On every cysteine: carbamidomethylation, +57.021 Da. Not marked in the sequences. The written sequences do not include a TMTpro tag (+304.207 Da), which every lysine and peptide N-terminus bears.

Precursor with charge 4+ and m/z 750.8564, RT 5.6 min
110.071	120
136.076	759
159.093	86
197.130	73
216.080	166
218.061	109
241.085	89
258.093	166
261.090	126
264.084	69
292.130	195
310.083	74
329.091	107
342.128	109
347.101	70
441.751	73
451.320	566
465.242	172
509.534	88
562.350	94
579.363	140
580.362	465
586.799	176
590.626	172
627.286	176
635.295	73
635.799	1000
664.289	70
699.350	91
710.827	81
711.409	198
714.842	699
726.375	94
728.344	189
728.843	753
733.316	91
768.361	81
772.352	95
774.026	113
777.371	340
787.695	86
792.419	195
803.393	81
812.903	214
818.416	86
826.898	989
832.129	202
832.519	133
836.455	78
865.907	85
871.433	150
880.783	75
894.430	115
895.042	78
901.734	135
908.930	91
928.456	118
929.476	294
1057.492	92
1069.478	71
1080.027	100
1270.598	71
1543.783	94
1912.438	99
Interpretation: TQSGNHPEDWPVYQEGCMEK 0.99
Mods: only the fixed ones; Theoretical neutral mass: 2999.4039 Da; Error: -2.5 ppm; Observed mass: 2999.396 Da; Stretches of unproven order: T1-N5, P7-D9, Y13-Q14
Ion assignments: 451.32 is y1, 580.36 is y2, 711.41 is y3, 871.43 is y4, 928.46 is y5, 1057.49 is y6, 865.91 is y11++, 792.42 is b5, 929.48 is b6, 465.24 is b6++, 1270.60 is b9, 635.80 is b9++, 728.84 is b10++, 777.37 is b11++, 826.90 is b12++, 562.35 is y2-H2O, 627.29 is b9-NH3++, 768.36 is b11-H2O++, 197.13 is internal-PV, 218.06 is internal-GC, 261.09 is internal-ME, 292.13 is internal-YQ, 329.09 is internal-EGC-H2O, 342.13 is internal-PED, 347.10 is internal-EGC, 110.07 is Imm-H, 136.08 is Imm-Y, 159.09 is Imm-W

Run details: The sample analysed here came from Homo sapiens. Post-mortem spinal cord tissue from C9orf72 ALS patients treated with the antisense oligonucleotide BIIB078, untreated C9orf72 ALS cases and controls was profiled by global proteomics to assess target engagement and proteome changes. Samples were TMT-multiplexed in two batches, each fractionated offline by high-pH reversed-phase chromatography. Experimental condition: run type: fraction series; material: spinal cord tissue; extract: high-pH reversed-phase peptide fraction; fraction: 54. The proteins underwent trypsin digestion. Mass spectrometer Orbitrap Astral, fragmentation HCD.